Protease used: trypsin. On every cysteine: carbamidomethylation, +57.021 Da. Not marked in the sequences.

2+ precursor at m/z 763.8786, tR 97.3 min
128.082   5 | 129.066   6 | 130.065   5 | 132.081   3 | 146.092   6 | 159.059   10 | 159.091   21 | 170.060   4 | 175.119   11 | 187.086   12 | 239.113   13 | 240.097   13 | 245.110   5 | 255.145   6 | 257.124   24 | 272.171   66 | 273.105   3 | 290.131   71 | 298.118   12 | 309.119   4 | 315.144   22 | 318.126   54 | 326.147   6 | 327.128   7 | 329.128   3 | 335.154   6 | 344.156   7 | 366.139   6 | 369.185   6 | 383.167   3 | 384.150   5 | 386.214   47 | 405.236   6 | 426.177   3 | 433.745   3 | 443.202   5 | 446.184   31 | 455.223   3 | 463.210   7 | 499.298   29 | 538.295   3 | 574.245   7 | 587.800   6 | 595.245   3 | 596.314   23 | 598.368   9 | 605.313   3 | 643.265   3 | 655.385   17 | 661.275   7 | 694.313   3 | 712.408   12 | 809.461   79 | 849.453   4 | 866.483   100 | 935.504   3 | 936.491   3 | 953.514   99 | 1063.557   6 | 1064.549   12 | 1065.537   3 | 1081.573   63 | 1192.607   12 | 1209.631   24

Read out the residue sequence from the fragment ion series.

The neutral mass of the precursor (m/z 763.8786, 2+) is 1525.743 Da.

The y ladder begins at 19.018 (water plus a proton) and is read from the C-terminus:
y1 175.119: +156.101 = R
y2 272.171: +97.052 = P
y3 386.214: +114.043 = N
y4 499.298: +113.084 = L/I
y5 598.368: +99.070 = V
y6 655.385: +57.017 = G
y7 712.408: +57.023 = G
y8 809.461: +97.053 = P
y9 866.483: +57.022 = G
y10 953.514: +87.031 = S
y11 1081.573: +128.059 = Q
y12 1209.631: +128.058 = Q
Step from the final y ion to the whole peptide (MH+): 317.12 = a gap, perhaps M + W

b ladder, read from the N-terminal end, beginning with a proton (1.007):
b2 318.126: +317.119 = a gap, perhaps M + W
b3 446.184: +128.058 = Q
b4 574.245: +128.061 = Q
b5 661.275: +87.030 = S

That gives <gap 317.119>QQSGPGGVLNPR; these steps do not settle the rest. L stands for leucine or isoleucine, which have the same mass.

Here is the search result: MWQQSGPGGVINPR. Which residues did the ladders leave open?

317.119 = MW (calculated 317.120)
Its calculated mass is 1525.746 Da, and the precursor gives 1525.743.

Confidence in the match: firm, 99%
Fragment ions: 159.091 [immonium W], 175.119 [y1], 255.145 [y2-17], 257.124 [internal QQ], 272.171 [y2], 290.131 [a2], 315.144 [internal WQ], 318.126 [b2], 326.147 [internal QQS-18], 344.156 [internal QQS], 369.185 [y3-17], 386.214 [y3], 405.236 [y8^2], 433.745 [y9^2], 443.202 [internal WQQ], 446.184 [b3], 499.298 [y4], 538.295 [internal PGGVIN], 574.245 [b4], 596.314 [y12-18^2], 598.368 [y5], 605.313 [y12^2], 643.265 [b5-18], 655.385 [y6], 661.275 [b5], 712.408 [y7], 809.461 [y8], 849.453 [y9-17], 866.483 [y9], 935.504 [y10-18], 936.491 [y10-17], 953.514 [y10], 1063.557 [y11-18], 1064.549 [y11-17], 1081.573 [y11], 1192.607 [y12-17], 1209.631 [y12]